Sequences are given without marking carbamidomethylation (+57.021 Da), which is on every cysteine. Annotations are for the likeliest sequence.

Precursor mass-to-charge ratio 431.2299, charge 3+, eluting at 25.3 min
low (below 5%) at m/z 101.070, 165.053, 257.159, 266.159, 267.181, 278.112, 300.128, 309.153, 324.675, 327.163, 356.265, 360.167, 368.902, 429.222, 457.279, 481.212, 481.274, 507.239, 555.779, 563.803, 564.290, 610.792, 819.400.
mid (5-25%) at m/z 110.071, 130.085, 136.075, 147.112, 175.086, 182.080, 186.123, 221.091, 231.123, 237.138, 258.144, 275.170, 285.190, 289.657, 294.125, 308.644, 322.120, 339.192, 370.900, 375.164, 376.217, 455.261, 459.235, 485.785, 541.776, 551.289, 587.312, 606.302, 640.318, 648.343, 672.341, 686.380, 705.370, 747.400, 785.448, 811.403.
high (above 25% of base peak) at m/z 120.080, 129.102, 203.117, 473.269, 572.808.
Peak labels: 147.112 -> y1 +K, 275.170 -> y2 +Q, 376.217 -> y3 +T, 473.269 -> y4 +P, 237.138 -> y4++, 587.312 -> y5 +N, 686.380 -> y6 +V, 785.448 -> y7 +V, 457.279 -> y8++ +K, 485.785 -> y9++ +G, 322.120 -> b2 +(carb)-FM, 507.239 -> b4 +GK, 606.302 -> b5 +V, 705.370 -> b6 +V, 129.102 -> y1-H2O, 130.085 -> y1-NH3, 257.159 -> y2-H2O, 258.144 -> y2-NH3, 455.261 -> y4-H2O, 294.125 -> a2, 186.123 -> internal GK, 285.190 -> internal GKV, 309.153 -> internal PTQ-H2O, 327.163 -> internal PTQ, 101.070 -> imm(Q), 120.080 -> imm(F)
ID: (carb)-FMGKVVNPTQK (0.99)
PTMs: carbamylation on the N-terminus; Monoisotopic mass: 1290.6754 Da; Precursor mass error: -5.9 ppm; Source protein: Alpha-1-antitrypsin (SERPINA1, P01009); Taxon: Homo sapiens

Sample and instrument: The sample material stems from Homo sapiens. Fragmentation was done with HCD.